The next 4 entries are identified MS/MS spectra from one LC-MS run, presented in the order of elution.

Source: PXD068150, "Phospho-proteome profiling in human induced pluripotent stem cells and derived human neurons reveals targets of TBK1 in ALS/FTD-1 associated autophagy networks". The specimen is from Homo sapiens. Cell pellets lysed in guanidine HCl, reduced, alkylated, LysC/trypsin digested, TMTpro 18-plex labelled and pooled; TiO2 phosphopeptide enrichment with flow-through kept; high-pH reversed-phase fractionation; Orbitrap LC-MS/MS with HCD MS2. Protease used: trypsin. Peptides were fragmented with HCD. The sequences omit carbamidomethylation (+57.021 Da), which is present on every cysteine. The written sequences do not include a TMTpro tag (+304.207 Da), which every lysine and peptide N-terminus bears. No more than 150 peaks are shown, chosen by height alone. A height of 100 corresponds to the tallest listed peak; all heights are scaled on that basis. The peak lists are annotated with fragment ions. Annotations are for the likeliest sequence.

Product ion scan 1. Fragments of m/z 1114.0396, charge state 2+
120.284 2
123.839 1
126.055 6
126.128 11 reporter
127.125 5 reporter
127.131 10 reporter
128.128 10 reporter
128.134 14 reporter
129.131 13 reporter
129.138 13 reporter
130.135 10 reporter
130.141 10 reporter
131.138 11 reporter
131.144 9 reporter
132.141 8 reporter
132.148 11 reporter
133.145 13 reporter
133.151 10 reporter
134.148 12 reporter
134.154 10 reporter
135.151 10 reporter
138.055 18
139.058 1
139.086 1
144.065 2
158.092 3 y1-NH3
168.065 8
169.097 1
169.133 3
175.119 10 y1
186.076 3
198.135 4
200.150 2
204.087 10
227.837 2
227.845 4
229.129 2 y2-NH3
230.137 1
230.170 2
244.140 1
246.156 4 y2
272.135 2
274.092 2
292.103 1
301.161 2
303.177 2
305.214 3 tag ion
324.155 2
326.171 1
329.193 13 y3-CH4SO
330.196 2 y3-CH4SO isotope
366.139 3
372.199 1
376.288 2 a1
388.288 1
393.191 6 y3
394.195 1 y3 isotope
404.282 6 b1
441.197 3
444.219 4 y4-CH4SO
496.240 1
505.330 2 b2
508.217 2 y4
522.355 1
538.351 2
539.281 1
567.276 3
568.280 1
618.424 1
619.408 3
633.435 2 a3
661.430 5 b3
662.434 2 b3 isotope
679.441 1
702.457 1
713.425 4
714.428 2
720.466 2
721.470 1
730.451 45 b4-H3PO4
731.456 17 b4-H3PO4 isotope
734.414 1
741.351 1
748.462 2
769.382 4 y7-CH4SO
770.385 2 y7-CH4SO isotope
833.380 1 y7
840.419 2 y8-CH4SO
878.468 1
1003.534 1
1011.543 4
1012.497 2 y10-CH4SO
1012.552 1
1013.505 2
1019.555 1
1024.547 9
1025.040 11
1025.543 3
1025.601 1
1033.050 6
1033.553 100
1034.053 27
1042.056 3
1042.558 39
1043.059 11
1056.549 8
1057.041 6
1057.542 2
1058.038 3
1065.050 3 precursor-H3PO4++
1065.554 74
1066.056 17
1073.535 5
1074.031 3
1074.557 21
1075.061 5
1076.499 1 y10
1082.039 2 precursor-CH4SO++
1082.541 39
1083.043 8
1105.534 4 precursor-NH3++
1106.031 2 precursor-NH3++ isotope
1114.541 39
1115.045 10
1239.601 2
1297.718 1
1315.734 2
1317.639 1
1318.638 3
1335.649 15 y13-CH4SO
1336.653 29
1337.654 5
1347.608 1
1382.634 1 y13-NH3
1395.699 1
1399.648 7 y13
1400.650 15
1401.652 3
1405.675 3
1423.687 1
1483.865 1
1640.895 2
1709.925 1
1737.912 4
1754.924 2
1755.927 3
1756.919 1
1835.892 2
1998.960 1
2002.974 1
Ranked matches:
* VTRS(ph)PPETAAPVEDM(ox)AR (0.99)
PTMs: phosphorylation on S4 and oxidation on M15
Precursor mass error: -1.3 ppm

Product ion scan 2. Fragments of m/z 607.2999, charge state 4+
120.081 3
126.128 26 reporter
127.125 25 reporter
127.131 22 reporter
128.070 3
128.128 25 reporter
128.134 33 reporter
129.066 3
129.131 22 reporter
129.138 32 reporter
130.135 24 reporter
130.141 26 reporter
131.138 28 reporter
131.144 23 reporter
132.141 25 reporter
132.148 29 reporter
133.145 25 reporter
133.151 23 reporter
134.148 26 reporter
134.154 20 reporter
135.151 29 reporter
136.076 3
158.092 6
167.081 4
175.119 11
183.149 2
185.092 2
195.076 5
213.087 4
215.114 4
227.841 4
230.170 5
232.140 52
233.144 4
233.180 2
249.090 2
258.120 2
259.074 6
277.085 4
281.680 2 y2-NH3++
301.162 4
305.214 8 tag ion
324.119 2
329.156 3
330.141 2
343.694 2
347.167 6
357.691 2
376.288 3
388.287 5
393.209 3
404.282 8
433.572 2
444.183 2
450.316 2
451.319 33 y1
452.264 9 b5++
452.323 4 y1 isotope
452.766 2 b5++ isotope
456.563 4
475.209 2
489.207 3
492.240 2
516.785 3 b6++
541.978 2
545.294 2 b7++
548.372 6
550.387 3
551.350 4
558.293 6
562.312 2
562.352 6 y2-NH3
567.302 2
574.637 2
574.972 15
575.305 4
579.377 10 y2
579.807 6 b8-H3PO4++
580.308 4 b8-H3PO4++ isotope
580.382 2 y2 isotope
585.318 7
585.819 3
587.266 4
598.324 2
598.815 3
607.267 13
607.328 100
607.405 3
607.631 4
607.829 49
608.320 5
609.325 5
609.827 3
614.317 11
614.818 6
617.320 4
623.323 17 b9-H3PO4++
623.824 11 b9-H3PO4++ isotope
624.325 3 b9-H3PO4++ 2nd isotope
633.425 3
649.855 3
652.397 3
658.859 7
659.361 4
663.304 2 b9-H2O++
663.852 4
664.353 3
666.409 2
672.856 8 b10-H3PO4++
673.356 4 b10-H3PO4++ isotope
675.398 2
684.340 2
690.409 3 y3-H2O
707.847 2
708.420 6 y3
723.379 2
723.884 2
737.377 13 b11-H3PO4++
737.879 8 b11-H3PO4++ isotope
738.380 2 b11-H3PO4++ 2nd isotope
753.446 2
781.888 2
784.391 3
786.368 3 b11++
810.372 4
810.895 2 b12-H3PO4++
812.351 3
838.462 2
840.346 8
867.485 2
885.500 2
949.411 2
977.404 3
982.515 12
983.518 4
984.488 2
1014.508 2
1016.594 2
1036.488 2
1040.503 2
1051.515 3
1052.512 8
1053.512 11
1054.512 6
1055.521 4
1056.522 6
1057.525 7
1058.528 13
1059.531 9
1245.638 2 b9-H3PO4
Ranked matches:
* RVVEDEGS(ph)SVEM(ox)EQK (0.85)
* RVVEDEGSS(ph)VEM(ox)EQK (0.15)
PTMs: phosphorylation on S8 and oxidation on M12
Precursor mass error: +0.5 ppm

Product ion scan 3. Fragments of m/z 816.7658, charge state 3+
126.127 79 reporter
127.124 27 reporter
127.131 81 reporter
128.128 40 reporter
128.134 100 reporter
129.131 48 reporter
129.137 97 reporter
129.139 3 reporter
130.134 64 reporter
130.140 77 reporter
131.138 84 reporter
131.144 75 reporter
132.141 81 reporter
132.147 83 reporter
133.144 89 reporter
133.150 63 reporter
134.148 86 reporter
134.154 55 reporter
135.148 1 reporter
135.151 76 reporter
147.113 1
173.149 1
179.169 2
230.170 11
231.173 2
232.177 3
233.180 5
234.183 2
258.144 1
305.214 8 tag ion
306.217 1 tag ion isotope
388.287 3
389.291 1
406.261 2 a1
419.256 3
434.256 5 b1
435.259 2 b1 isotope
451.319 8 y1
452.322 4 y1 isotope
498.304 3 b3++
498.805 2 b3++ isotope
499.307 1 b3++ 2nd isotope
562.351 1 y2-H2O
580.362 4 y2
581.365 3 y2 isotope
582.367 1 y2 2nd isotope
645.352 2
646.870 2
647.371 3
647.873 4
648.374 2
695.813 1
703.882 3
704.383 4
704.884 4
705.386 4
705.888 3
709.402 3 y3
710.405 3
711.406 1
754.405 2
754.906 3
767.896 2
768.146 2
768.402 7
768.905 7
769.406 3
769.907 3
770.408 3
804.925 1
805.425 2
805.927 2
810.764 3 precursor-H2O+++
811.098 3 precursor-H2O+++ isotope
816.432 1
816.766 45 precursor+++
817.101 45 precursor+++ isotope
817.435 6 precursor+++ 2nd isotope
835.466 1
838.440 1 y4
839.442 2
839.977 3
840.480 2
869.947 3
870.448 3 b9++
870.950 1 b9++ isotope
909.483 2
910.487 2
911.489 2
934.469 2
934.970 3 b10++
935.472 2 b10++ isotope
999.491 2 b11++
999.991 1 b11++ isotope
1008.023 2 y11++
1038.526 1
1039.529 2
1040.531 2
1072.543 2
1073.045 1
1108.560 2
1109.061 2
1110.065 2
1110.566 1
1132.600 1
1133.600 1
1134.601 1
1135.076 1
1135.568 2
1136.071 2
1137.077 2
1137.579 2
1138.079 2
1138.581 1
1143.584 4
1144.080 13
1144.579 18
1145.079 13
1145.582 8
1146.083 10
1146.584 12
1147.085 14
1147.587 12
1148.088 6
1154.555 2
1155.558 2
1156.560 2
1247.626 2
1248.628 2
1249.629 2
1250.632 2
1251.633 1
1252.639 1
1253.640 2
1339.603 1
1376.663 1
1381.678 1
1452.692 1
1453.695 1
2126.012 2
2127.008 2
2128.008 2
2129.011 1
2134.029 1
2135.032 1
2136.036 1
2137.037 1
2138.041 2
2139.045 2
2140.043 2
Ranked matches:
* EKEEEVEEEEEK (0.99)
PTMs: only the fixed ones
Precursor mass error: +0.8 ppm

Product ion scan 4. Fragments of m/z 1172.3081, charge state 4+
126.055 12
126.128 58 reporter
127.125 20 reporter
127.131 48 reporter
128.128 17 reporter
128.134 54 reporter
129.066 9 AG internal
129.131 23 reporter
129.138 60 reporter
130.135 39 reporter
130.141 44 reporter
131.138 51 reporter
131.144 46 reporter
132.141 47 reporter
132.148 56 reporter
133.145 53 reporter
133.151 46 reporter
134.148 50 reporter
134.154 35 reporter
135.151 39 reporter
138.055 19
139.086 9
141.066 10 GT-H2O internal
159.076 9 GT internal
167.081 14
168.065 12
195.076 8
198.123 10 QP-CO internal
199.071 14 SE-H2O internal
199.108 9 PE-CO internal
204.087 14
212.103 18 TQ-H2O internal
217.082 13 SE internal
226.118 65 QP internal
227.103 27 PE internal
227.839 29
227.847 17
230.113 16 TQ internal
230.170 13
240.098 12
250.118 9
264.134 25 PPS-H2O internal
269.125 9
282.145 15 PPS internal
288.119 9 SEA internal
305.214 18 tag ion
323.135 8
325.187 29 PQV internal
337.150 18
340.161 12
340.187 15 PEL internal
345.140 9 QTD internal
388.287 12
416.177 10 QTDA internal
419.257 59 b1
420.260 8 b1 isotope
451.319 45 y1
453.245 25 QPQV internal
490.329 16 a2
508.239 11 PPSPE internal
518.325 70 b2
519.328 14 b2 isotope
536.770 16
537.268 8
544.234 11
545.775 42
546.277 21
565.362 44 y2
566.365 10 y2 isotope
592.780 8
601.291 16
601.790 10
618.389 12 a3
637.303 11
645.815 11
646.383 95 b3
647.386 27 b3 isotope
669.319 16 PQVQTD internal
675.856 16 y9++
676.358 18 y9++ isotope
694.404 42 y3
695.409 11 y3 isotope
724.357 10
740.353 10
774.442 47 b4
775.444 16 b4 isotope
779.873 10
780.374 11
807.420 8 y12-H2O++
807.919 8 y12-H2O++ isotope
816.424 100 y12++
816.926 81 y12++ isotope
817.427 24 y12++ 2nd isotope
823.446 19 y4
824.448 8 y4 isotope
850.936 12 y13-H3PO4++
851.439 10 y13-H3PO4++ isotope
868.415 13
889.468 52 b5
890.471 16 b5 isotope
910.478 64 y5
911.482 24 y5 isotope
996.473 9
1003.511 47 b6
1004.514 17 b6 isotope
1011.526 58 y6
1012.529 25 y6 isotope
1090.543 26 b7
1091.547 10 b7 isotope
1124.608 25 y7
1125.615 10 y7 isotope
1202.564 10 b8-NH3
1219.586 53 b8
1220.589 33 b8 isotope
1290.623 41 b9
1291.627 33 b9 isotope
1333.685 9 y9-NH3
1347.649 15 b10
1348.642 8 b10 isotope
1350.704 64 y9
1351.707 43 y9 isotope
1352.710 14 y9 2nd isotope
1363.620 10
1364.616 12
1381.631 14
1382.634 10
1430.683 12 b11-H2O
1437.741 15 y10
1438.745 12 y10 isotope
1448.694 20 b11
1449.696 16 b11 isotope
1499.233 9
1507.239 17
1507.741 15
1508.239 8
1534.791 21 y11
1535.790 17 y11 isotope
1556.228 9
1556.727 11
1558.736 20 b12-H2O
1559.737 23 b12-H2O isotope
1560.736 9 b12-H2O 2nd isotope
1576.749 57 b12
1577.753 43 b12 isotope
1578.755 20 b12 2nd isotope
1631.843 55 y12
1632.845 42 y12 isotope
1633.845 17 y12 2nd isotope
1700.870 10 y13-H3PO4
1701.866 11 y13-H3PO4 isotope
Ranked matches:
* NVQQDNSEAGTQPQVQTDAQQTSQS(ph)PPSPELTSEENK (0.90)
PTMs: phosphorylation on S25
Precursor mass error: +3.6 ppm